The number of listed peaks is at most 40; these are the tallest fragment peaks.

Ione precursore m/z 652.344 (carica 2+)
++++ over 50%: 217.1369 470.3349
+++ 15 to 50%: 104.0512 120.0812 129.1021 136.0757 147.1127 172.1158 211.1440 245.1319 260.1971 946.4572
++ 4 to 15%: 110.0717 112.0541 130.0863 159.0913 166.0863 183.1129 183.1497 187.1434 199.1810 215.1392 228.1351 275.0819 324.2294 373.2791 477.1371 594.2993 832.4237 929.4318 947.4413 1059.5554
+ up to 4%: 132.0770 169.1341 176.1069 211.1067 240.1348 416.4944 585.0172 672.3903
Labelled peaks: 104.0512: imm. M | 129.1021: y1-H2O | 130.0863: y1-NH3 | 147.1127: y1 | 183.1497: int PL-CO | 211.1440: int PL | 217.1369: a2 | 228.1351: int IN | 245.1319: b2 | 260.1971: y2 | 275.0819: int NC(cam) | 324.2294: int PLL | 373.2791: y3 | 470.3349: y4 | 477.1371: int NC(cam)SD | 672.3903: y6 | 832.4237: y7 | 929.4318: y8-NH3 | 946.4572: y8 | 1059.5554: y9
Suggested sequence: MLINC(cam)SDPLLK (confidence 99%)
Mods: carbamidomethylation on C5
Calculated mass: 1302.6676 Da
From protein: Oligopeptide ABC transporter substrate-bindingprotein (TPE_2092, S6A4N0)
Order not fixed by the main ion series: M1-L2, S6-D7

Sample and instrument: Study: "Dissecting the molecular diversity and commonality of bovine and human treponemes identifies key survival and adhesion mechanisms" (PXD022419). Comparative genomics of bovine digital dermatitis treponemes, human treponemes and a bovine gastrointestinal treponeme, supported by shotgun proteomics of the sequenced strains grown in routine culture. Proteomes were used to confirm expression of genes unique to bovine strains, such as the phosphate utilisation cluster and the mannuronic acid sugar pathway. Conditions of this sample: organism: Treponema pedis; material: cell pellet. The sample was digested using trypsin. What were the spectra measured on? Q Exactive.